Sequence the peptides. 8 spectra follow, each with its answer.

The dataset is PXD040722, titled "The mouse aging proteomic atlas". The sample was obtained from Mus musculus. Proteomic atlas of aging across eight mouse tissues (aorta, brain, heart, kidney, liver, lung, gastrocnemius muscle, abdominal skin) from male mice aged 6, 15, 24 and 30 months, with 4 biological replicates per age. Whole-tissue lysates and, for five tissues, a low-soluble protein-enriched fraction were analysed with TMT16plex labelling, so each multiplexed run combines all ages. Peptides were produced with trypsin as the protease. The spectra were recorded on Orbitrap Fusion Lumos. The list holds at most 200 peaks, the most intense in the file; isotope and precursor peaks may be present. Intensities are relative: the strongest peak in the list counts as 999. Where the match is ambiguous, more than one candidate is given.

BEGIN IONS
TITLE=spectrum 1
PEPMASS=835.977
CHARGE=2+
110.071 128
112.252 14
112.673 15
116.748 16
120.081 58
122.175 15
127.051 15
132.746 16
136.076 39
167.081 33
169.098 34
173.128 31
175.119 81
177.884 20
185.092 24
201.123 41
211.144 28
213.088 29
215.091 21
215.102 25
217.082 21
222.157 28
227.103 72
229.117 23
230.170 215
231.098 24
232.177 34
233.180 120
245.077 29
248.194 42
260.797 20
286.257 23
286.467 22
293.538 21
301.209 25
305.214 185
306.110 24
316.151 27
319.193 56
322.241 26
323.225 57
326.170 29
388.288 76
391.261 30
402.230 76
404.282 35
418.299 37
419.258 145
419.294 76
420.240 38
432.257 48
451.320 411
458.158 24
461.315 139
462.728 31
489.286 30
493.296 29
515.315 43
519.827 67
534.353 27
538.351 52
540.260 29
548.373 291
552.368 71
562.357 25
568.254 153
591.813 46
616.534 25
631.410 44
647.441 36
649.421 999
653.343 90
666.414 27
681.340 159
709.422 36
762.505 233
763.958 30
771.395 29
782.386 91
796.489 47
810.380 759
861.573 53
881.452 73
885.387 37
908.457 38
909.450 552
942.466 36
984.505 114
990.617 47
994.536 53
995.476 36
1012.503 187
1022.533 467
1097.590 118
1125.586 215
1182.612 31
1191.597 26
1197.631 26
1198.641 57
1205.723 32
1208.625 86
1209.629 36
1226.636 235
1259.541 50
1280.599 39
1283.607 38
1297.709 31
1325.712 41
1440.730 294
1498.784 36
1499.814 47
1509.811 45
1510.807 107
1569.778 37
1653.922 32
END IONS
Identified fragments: 649.42 y(3) | 810.38 b(4) | 909.45 b(5) | 1022.53 b(6) | 451.32 y(1) | 762.51 y(4) | 305.21 tag ion | 681.34 b(3) | 568.25 b(2) | 419.26 b(1) | 782.39 a(4) | 653.34 a(3) | 881.45 a(5) | 552.37 y(2) | 994.54 a(6) | 861.57 y(5) | 990.62 y(6) | 631.41 y(3)-H2O | 201.12 EV-CO internal | 391.26 a(1) | 540.26 a(2) | 211.14 LP internal | 534.35 y(2)-H2O | 229.12 EV internal
Possible sequences:
#1 [+304.2071]-NC[+45.9877]LEVLPTK[+304.2071], fairly confident, 90%
Protein match: E3 ubiquitin-protein ligase UBR5 (Ubr5, Q80TP3)

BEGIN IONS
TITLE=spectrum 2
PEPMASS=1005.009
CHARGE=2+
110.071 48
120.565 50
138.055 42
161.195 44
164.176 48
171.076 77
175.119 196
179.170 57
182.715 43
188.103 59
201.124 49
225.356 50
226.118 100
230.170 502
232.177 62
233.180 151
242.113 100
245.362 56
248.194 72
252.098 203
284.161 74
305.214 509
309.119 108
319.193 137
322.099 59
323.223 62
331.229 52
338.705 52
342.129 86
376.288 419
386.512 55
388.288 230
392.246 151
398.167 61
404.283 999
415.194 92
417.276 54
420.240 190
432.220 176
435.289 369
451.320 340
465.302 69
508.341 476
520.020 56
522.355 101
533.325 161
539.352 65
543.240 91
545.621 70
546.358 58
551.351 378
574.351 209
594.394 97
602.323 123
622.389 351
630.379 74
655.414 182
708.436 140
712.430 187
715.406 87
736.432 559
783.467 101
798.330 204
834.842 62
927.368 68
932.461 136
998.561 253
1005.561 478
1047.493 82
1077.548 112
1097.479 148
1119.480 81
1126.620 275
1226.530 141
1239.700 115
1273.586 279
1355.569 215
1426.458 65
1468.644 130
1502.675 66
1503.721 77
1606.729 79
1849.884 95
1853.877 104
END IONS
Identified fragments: 404.28 b(1) | 736.43 b(4) | 305.21 tag ion | 508.34 y(2) | 376.29 a(1) | 551.35 b(2) | 622.39 b(3) | 451.32 y(1) | 1273.59 y(9) | 712.43 y(4) | 655.41 y(3) | 708.44 a(4) | 932.46 y(6) | 1077.55 b(7) | 783.47 y(5) | 594.39 a(3) | 342.13 PED internal | 1047.49 y(7)
Possible sequences:
#1 [+304.2071]-VFANPEDC[+45.9877]AGFGK[+304.2071], fairly confident, 90%
Protein match: Microsomal glutathione S-transferase 1 (Mgst1, Q91VS7)

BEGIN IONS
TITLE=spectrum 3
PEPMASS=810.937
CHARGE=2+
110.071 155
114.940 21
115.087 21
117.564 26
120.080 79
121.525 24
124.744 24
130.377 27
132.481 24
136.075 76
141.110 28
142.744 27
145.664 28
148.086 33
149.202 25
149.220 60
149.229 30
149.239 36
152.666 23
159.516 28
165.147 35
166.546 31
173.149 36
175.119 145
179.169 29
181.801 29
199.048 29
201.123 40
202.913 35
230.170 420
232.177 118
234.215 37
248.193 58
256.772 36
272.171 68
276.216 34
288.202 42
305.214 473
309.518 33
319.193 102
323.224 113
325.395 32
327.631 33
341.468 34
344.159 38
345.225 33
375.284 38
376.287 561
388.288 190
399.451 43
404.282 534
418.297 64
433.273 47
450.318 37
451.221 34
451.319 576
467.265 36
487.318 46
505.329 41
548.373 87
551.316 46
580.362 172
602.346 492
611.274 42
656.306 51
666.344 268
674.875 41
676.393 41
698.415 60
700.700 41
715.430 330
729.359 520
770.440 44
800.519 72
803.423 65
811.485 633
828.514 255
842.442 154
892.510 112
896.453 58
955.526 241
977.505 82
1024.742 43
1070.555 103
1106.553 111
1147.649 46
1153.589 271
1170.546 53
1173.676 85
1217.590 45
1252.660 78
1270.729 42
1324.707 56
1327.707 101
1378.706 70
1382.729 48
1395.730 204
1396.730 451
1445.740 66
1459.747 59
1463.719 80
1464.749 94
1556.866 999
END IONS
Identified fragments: 451.32 y(1) | 376.29 a(1) | 404.28 b(1) | 729.36 y(3) | 602.35 b(3)-CH4SO | 305.21 tag ion | 715.43 b(4)-CH4SO | 1153.59 y(7)-CH4SO | 666.34 b(3) | 828.51 b(5)-CH4SO | 955.53 y(5) | 580.36 y(2) | 842.44 y(4) | 892.51 b(5) | 1106.55 b(7)-CH4SO | 1070.56 y(6) | 977.51 b(6)-CH4SO | 1170.55 b(7) | 487.32 b(2)-CH4SO | 551.32 b(2) | 1217.59 y(7)
Possible sequences:
#1 [+304.2071]-VM[+15.9949]DLIC[+45.9877]EK[+304.2071], fairly confident, 90%
Protein match: Ankyrin repeat and MYND domain-containing protein 2 (Ankmy2, Q3TPE9)

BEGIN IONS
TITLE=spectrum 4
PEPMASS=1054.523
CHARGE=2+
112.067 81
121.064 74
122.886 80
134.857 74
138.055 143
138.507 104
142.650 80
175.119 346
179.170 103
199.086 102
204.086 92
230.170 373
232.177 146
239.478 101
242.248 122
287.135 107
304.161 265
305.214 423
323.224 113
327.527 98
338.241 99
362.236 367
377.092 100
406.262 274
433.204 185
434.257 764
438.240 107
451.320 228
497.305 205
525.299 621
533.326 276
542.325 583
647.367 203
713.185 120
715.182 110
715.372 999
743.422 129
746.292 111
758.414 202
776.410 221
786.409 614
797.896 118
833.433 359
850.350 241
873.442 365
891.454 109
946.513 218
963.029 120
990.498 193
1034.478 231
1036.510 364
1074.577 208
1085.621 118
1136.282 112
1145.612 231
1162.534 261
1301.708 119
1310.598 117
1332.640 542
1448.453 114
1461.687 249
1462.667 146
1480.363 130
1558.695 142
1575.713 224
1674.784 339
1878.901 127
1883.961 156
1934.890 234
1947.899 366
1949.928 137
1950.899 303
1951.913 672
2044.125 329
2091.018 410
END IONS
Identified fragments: 434.26 b(1) | 1332.64 y(12) | 305.21 tag ion | 833.43 b(5) | 175.12 y(1) | 1674.78 y(15) | 533.33 b(2) | 406.26 a(1) | 304.16 y(2) | 1162.53 y(10) | 1461.69 y(13) | 850.35 y(7) | 1034.48 y(9) | 1145.61 b(8) | 1575.71 y(14) | 776.41 b(4) | 946.51 b(6) | 1074.58 b(7) | 647.37 b(3) | 433.20 y(3) | 1558.70 y(14)-NH3 | 746.29 y(6)-NH3 | 287.14 y(2)-NH3
Possible sequences:
#1 (+304.21)-EVNEGIQALSNSEEER, confident, 99%
Protein match: Formin-binding protein 4 (Fnbp4, Q6ZQ03)

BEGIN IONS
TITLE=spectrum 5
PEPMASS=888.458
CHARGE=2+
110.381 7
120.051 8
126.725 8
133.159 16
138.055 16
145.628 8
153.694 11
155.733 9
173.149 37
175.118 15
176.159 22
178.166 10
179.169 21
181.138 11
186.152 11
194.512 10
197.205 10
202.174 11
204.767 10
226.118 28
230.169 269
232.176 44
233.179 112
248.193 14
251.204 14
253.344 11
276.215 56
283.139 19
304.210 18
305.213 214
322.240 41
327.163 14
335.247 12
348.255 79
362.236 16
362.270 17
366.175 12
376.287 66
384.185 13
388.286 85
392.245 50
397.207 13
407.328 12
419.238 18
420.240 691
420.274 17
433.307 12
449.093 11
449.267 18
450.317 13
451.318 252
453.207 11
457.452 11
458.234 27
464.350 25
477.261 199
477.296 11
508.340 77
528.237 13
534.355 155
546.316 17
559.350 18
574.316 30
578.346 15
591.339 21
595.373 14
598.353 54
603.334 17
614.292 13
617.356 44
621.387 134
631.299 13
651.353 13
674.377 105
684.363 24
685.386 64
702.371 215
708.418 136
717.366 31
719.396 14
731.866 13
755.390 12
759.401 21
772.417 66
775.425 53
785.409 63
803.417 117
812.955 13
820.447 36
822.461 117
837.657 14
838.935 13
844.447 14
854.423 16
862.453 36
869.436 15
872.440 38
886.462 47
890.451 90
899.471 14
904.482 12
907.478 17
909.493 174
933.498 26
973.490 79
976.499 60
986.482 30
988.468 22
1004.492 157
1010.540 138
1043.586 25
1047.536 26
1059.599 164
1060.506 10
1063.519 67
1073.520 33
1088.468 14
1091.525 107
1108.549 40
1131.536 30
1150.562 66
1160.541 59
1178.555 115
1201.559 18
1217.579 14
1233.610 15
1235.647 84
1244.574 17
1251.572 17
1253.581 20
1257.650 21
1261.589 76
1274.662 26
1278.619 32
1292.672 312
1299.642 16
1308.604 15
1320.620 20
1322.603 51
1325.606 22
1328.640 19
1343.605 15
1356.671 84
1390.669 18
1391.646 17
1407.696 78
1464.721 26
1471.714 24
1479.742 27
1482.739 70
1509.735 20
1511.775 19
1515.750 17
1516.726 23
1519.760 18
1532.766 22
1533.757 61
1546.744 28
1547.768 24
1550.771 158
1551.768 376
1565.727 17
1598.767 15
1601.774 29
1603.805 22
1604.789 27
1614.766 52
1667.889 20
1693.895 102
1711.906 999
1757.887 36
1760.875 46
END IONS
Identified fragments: 420.24 b(1) | 1292.67 y(10)-CH4SO | 451.32 y(1) | 702.37 b(4) | 305.21 tag ion | 477.26 b(2) | 909.49 y(6)-CH4SO | 1004.49 b(7) | 534.36 y(2)-CH4SO | 1010.54 y(7)-CH4SO | 708.42 y(4)-CH4SO | 621.39 y(3)-CH4SO | 822.46 y(5)-CH4SO | 803.42 b(5) | 1178.56 b(9) | 1091.53 b(8) | 674.38 a(4) | 890.45 b(6) | 1235.65 y(9)-CH4SO | 1356.67 y(10) | 973.49 y(6) | 1261.59 b(10)-CH4SO | 1150.56 a(9) | 772.42 y(4) | 685.39 y(3) | 785.41 b(5)-H2O | 976.50 a(7) | 1160.54 b(9)-H2O | 598.35 y(2) | 775.43 a(5) | 392.25 a(1) | 886.46 y(5) | 872.44 b(6)-H2O | 862.45 a(6) | 1073.52 b(8)-H2O | 574.32 b(3) | 986.48 b(7)-H2O | 684.36 b(4)-H2O | 283.14 GPQ internal | 449.27 a(2) | 546.32 a(3) | 1299.64 y(9) | 869.44 y(5)-NH3 | 327.16 PQT internal | 528.24 PQTSN internal | 384.19 GPQT internal | 755.39 y(4)-NH3 | 433.31 y(1)-H2O
Possible sequences:
#1 (+304.21)-DGPQTSNSSM(+15.99)K(+304.21), confident, 99%
Protein match: Phospholipase C, beta 4 (Plcb4, A2AT93)

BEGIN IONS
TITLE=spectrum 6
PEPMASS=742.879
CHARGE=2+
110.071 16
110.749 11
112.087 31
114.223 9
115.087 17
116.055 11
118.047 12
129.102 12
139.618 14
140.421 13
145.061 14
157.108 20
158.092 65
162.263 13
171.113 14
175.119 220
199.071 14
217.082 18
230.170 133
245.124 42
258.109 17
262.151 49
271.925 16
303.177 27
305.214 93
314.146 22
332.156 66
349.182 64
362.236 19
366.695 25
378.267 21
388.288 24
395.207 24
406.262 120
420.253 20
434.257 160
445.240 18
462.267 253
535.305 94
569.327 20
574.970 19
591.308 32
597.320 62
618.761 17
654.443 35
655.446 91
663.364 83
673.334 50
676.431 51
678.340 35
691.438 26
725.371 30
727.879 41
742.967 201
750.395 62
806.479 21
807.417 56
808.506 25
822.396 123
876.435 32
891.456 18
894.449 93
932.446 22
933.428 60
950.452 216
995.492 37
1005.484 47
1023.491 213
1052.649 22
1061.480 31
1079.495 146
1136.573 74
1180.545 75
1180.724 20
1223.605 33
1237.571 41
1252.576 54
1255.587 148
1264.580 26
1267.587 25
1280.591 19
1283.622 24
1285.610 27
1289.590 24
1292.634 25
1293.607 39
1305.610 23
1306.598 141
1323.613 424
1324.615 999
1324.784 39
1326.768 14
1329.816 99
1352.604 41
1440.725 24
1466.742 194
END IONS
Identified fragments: 462.27 y(4) | 175.12 y(1) | 950.45 y(9) | 1023.49 b(7) | 1079.50 y(10) | 822.40 y(8) | 406.26 b(1) | 535.31 b(2) | 305.21 tag ion | 894.45 b(6) | 663.36 b(3) | 1136.57 b(8) | 332.16 y(3)-NH3 | 158.09 y(1)-NH3 | 349.18 y(3) | 750.40 b(4) | 933.43 y(9)-NH3 | 807.42 b(5) | 262.15 y(2) | 1005.48 b(7)-H2O | 245.12 y(2)-NH3 | 1293.61 b(10)-NH3 | 995.49 a(7) | 678.34 y(6) | 1223.61 b(9) | 876.44 b(6)-H2O | 591.31 y(5) | 112.09 imm. R-NH3 | 1061.48 y(10)-H2O | 1292.63 b(10)-H2O | 932.45 y(9)-H2O | 378.27 a(1) | 157.11 y(1)-H2O | 445.24 y(4)-NH3
Possible sequences:
#1 (+304.21)-TEQSGSELSSR, confident, 99%
Protein match: Huntingtin-interacting protein 1-related protein (Hip1r, Q9JKY5)

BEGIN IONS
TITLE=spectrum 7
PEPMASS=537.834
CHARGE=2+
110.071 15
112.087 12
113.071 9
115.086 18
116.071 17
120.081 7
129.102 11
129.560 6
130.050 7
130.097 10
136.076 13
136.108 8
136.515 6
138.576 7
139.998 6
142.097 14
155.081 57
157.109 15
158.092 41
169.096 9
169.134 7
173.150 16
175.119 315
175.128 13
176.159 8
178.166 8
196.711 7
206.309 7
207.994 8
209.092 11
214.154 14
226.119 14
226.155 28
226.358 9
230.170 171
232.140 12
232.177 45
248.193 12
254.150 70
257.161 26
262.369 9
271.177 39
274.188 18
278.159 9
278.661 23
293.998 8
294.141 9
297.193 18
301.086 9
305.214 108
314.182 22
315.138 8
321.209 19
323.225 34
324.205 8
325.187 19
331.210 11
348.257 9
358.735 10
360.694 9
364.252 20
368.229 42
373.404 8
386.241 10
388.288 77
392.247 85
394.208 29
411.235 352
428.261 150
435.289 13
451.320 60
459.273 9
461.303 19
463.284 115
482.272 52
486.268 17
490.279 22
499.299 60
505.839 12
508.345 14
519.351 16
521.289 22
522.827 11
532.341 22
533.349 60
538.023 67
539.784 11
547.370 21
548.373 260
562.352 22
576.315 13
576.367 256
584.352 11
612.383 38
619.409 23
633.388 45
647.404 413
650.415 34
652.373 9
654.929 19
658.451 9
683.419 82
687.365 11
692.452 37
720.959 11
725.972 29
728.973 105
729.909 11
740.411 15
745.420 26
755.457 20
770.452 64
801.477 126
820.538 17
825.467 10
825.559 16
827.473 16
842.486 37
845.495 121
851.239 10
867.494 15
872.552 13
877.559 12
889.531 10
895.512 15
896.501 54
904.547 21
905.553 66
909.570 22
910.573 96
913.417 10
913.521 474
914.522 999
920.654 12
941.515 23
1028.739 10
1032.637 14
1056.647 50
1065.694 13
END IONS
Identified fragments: 647.40 b(4) | 411.24 y(4)-NH3 | 175.12 y(1) | 548.37 a(3) | 576.37 b(3) | 428.26 y(4) | 801.48 b(6) | 463.28 b(2) | 305.21 tag ion | 392.25 b(1) | 683.42 y(7) | 254.15 PGV internal | 499.30 y(5) | 482.27 y(5)-NH3 | 158.09 y(1)-NH3 | 612.38 y(6) | 257.16 y(2)-NH3 | 619.41 a(4) | 314.18 y(3)-NH3 | 364.25 a(1) | 325.19 APGV internal | 274.19 y(2) | 157.11 y(1)-H2O | 226.12 APG internal | 435.29 a(2) | 112.09 imm. R-NH3 | 331.21 y(3)
Possible sequences:
#1 (+304.21)-SALAPGVR, confident, 99%
Protein match: E3 ubiquitin-protein ligase RNF114 (Rnf114, Q9ET26)

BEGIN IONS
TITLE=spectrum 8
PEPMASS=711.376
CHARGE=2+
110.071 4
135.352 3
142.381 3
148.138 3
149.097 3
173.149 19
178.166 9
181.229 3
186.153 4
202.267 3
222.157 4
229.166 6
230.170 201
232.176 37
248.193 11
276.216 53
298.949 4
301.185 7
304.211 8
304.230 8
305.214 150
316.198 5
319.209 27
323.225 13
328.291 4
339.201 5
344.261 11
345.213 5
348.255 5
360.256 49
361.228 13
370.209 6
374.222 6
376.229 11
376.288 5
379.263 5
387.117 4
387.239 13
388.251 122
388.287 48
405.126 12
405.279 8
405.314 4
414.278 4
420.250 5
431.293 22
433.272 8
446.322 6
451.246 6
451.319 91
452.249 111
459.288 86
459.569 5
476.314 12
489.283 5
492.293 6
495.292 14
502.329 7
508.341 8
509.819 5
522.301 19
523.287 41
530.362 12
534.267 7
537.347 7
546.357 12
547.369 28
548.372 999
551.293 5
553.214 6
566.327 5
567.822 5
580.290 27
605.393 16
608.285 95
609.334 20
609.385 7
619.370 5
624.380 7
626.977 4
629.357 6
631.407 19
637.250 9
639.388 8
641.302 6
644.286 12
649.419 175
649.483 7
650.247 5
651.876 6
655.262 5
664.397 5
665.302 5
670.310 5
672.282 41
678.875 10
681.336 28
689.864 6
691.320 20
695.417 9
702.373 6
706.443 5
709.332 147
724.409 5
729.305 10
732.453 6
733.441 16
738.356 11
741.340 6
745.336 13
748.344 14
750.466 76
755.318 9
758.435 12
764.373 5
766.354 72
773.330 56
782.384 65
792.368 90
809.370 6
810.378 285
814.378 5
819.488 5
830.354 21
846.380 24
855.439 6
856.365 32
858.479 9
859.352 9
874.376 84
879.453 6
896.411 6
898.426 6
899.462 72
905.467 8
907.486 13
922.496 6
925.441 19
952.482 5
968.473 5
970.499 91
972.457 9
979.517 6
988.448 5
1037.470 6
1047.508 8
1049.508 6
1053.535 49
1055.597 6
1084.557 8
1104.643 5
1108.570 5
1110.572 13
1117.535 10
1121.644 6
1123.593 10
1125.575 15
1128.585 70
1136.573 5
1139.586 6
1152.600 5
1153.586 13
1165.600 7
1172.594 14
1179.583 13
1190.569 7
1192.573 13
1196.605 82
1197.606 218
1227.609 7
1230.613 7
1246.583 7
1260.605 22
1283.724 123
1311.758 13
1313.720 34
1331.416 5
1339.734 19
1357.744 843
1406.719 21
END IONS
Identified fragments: 548.37 y(2) | 810.38 b(5)-CH4SO | 649.42 y(3) | 305.21 tag ion | 709.33 b(4)-CH4SO | 452.25 b(1) | 608.29 b(3)-CH4SO | 451.32 y(1) | 970.50 y(6) | 459.29 b(2)-CH4SO | 874.38 b(5) | 750.47 y(4) | 899.46 y(5) | 773.33 b(4) | 523.29 b(2) | 672.28 b(3) | 856.37 b(5)-H2O | 846.38 a(5) | 631.41 y(3)-H2O | 733.44 y(4)-NH3 | 495.29 a(2) | 745.34 a(4) | 644.29 a(3) | 530.36 y(2)-H2O | 755.32 b(4)-H2O | 732.45 y(4)-H2O | 702.37 precursor-H2O++ | 952.48 y(6)-H2O
Possible sequences:
#1 [+304.2071]-M[+15.9949]AC[+45.9877]TTPK[+304.2071], fairly confident, 90%
Protein match: WAP four-disulfide core domain protein 2 (Wfdc2, Q9DAU7)